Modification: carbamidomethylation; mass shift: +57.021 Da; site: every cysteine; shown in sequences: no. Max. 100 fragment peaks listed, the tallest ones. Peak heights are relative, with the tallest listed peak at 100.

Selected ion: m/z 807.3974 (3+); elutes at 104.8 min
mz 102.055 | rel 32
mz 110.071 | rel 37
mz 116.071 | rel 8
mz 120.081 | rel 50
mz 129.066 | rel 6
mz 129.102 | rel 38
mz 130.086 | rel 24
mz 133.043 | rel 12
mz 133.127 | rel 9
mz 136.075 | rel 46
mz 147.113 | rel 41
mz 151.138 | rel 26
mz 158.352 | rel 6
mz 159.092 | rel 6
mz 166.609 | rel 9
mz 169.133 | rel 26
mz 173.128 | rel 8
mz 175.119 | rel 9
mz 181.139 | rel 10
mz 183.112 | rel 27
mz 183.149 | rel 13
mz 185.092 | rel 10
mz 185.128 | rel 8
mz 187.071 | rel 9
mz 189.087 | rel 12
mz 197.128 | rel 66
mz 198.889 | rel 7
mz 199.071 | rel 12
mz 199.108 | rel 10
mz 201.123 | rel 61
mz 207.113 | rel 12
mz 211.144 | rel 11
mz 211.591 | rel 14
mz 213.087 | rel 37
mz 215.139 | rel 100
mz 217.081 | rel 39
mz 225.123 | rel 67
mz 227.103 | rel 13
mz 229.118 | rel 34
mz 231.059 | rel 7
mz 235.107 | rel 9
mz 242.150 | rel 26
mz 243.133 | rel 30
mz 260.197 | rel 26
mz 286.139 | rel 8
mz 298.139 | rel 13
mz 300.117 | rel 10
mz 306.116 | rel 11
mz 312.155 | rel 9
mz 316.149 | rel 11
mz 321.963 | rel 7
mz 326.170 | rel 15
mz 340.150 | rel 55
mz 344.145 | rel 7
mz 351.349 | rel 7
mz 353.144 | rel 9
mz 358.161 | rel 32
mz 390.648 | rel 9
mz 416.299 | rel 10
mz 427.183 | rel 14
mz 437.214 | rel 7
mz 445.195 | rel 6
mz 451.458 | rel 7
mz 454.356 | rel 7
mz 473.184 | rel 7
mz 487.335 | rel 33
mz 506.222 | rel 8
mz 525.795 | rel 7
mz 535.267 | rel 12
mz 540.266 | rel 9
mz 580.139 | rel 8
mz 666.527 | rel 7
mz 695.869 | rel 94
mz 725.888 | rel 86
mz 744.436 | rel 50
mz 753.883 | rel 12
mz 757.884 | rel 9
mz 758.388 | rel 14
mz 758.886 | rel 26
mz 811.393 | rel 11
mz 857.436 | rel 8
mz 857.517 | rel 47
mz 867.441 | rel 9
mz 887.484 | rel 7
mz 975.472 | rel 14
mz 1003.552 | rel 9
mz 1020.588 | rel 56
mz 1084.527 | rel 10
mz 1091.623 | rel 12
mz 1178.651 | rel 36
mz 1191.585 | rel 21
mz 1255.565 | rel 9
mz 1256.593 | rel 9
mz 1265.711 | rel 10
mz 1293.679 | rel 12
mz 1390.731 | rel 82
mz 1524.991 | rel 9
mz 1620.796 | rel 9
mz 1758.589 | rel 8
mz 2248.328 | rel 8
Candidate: ELDLSELDDPDSAYLQEARLK (99%)
Precursor error: -2.1 ppm; Matched intensity: 63%; Bond coverage: 16 of 20; From protein: Death domain-associated protein 6 (DAXX, Q9UER7); Species: Homo sapiens
Interpreted peaks:
- a1, 102.055
- y1-H2O, 129.102
- y1-NH3, 130.086
- imm. Y, 136.075
- y1, 147.113
- int LS-CO, 173.128
- int LS-H2O, 183.112
- int DP-CO, 185.092
- int SE-CO, 189.087
- int SE-H2O, 199.071
- int LS, 201.123
- int AY-CO, 207.113
- int DP, 213.087
- a2, 215.139
- int SE, 217.081
- b2-H2O, 225.123
- int LD, 229.118
- int DD, 231.059
- int AY, 235.107
- int LQ, 242.150
- b2, 243.133
- y2, 260.197
- int DLS-H2O, 298.139
- int PDS, 300.117
- int DLS, 316.149
- b3-H2O, 340.150
- int LDD, 344.145
- b3, 358.161
- y3, 416.299
- int DLSE, 445.195
- int ELDD, 473.184
- y4, 487.335
- b5-H2O, 540.266
- y12 2+, 695.869
- y6, 744.436
- y7, 857.517
- y15 2+, 867.441
- y17 2+, 975.472
- y8-NH3, 1003.552
- y8, 1020.588
- y9, 1091.623
- y10, 1178.651
- y11, 1293.679
- y12, 1390.731
- y14, 1620.796

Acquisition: The analysed material came from Homo sapiens. Sample details: material: T lymphocyte nuclei; extract: TiO2 phosphopeptide enrichment; silac mix: resting vs IL-2 stimulated 5 min. Digestion of the proteins employed trypsin. Fragment ions were generated by HCD.